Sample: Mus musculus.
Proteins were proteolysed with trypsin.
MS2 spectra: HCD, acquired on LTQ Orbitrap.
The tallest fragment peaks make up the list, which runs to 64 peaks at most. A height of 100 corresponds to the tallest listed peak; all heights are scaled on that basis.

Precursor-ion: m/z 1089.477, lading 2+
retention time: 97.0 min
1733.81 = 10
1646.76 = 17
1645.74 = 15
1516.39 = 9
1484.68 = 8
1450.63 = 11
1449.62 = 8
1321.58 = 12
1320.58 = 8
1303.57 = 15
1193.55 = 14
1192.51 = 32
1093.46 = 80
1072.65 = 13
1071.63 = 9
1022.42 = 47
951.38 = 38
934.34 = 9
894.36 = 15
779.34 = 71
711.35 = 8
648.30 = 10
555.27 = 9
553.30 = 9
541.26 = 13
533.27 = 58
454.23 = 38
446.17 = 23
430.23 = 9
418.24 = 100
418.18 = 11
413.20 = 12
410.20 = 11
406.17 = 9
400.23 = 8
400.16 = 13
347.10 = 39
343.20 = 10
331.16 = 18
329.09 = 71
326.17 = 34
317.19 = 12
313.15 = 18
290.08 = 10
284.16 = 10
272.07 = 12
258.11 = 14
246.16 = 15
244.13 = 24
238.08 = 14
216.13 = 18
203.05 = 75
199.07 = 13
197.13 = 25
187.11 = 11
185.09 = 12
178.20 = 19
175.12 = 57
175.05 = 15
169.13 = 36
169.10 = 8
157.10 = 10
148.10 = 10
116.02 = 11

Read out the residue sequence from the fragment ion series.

Neutral precursor mass: 2176.939 Da, from m/z 1089.477 at charge 2+.

Beginning at water plus a proton (19.018), read the y ions from the C-terminus:
y1 175.12: +156.10 = R
y2 246.16: +71.04 = A
y3 317.19: +71.03 = A
y4 418.24: +101.05 = T
y5 533.27: +115.03 = D
y6 648.30: +115.03 = D
y7 779.34: +131.04 = M
y8 894.36: +115.02 = D
y9 951.38: +57.02 = G
y10 1022.42: +71.04 = A
y11 1093.46: +71.04 = A
y13 1320.58: +227.12 = possibly A + R, or L/I + N, or Q + V
y14 1449.62: +129.04 = E
y16 1645.74: +196.12 = possibly P + V
Last y ion to MH+: 532.21 = a gap (residues unknown)

The b ions, taken from the N-terminus, build up from a proton (1.007):
b(n) 203.05: +202.04 = possibly D + S
b(n) 290.08: +87.03 = S
b(n) 347.10: +57.02 = G
b(n) 446.17: +99.07 = V

From b 446.17, y 1645.74 and the neutral mass: 87.04 = S

Sequence with mass gaps: {202.04}SGVS{196.12}E{227.12}AAGDMDDTAAR.

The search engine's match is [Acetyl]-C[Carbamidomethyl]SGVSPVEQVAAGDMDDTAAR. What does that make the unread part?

Gap 202.04 -> [Acetyl]-C[Carbamidomethyl] (202.041)
Gap 196.12 -> PV (196.121)
Gap 227.12 -> QV (227.127)
The peptide's calculated mass is 2176.936 Da.

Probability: 99%
Ion assignments:
175.12	y1
246.16	y2
317.19	y3
418.24	y4
533.27	y5
648.30	y6
779.34	y7
894.36	y8
951.38	y9
1022.42	y10
1093.46	y11
1192.51	y12
1320.58	y13
1449.62	y14
1645.74	y16
203.05	b1
290.08	b2
347.10	b3
446.17	b4
400.23	y4-18
934.34	y9-17
1303.57	y13-17
272.07	b2-18
329.09	b3-18
175.05	a1
157.10	internal-GV
169.10	internal-VS-18
169.13	internal-PV-28
185.09	internal-SP
187.11	internal-VS
197.13	internal-PV
244.13	internal-SGV
258.11	internal-EQ
284.16	internal-VSP
326.17	internal-PVE
331.16	internal-SGVS
413.20	internal-SPVE
454.23	internal-PVEQ
553.30	internal-PVEQV
1321.58	y13 isotope
1450.63	y14 isotope
1646.76	y16 isotope